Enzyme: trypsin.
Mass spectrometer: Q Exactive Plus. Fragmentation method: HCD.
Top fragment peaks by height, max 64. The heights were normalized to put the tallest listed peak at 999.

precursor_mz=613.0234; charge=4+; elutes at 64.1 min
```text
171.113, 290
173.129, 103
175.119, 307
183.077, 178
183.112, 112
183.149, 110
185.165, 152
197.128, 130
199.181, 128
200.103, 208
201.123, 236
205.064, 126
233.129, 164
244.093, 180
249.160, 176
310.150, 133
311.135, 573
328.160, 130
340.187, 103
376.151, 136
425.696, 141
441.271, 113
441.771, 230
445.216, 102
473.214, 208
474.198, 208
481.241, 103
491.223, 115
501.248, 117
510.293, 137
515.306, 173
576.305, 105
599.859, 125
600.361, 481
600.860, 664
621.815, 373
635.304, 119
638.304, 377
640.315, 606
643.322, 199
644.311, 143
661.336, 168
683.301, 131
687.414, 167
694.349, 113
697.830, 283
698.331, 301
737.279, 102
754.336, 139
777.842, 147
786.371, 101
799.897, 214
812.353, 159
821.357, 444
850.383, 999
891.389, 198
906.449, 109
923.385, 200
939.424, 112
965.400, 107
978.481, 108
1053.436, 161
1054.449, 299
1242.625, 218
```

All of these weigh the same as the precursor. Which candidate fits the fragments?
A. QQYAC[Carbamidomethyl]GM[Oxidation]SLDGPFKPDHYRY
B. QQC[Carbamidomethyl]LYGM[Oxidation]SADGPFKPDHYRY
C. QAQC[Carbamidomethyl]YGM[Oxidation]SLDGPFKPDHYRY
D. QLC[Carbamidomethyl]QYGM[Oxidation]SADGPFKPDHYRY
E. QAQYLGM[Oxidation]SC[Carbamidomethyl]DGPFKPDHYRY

Answer: E
Totals of matched b and y ions: 8 for A, 7 for B, 9 for C, 8 for D and 14 for E.

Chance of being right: 99%
Fragment matches:
171.11 → LG internal
183.08 → b2-NH3+
200.10 → b2+
205.06 → GM[Oxidation] internal
310.15 → b3-H2O+
311.14 → b3-NH3+
328.16 → b3+
425.70 → y6++
473.21 → b4-H2O+
474.20 → b4-NH3+
491.22 → b4+
501.25 → y3+
638.30 → y4+
640.32 → y10++
643.32 → b6-H2O+
644.31 → b6-NH3+
661.34 → b6+
697.83 → y11++
698.33 → y11++ 13C
777.84 → y12++
812.35 → y13-H2O++
821.36 → y13++
850.38 → y6+
891.39 → y15-CH4SO++
923.39 → y15++
978.48 → y7+